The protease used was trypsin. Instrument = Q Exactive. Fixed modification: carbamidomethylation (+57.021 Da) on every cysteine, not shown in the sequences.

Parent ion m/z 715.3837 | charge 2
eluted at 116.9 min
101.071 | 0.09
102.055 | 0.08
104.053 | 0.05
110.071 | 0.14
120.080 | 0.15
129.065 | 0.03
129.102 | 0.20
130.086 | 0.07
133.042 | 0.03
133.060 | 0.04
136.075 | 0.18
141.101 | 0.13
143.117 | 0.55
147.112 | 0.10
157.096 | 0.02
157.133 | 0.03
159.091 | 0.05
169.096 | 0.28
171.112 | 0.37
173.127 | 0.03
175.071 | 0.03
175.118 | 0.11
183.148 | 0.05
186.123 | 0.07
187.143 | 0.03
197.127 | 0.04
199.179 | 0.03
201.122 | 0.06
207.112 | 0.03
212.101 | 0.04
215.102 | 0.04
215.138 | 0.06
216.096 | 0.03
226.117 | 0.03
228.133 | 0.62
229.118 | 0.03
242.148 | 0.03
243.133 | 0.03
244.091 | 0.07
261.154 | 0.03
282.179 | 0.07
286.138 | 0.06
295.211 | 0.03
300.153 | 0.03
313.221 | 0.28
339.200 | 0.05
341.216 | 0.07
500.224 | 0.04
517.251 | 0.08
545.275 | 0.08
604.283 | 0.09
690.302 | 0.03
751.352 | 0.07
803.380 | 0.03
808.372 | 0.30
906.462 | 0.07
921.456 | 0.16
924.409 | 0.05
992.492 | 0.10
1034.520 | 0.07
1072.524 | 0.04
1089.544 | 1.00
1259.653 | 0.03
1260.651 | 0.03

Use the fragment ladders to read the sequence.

Neutral mass 1428.753 Da (precursor m/z 715.3837, 2+).

With water plus a proton (19.018) as the starting point, the y ladder from the C-terminus reads:
y1 175.118: +156.100 = R
y ion 517.251: +342.133 = a gap that this step does not resolve
y ion 604.283: +87.032 = S
y ion 751.352: +147.069 = F
y ion 808.372: +57.020 = G
y ion 921.456: +113.084 = L/I
y ion 992.492: +71.036 = A
y ion 1089.544: +97.052 = P
y ion 1259.653: +170.109 = tentatively A + V, or G + L/I, order unknown
Taking the last y ion from MH+ leaves 170.11 = tentatively A + V, or G + L/I, order unknown

Series: b; read from: N-terminus; start: a proton (1.007):
b2 171.112: +170.105 = tentatively A + V, or G + L/I, order unknown
b3 228.133: +57.021 = G
b4 341.216: +113.083 = L/I

These singly charged ions give only part of the sequence: (170.105 Da)GLPALGFS(342.133 Da)R. L is written for L/I.

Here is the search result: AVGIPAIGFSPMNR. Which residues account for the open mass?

Gap 170.105 -> AV (170.106)
Gap 342.133 -> PMN (342.136)
The whole peptide comes to 1428.755 Da, against 1428.753 measured.

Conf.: confident, 99%
Annotated peaks: y10 1089.544 | b3 228.133 | a2 143.117 | b2 171.112 | y7 808.372 | PA internal 169.096 | a4 313.221 | VG-28 internal 129.102 | y8 921.456 | F immonium 120.080 | PA-28 internal 141.101 | y1 175.118 | y9 992.492 | y5 604.283 | y10^2 545.275 | y4 517.251 | IPA internal 282.179 | y6 751.352 | b4 341.216 | M immonium 104.053 | GIPA internal 339.200 | y10-17 1072.524 | y4-17 500.224 | AIG internal 242.148 | y12 isotope 1260.651 | y12 1259.653 | VG internal 157.096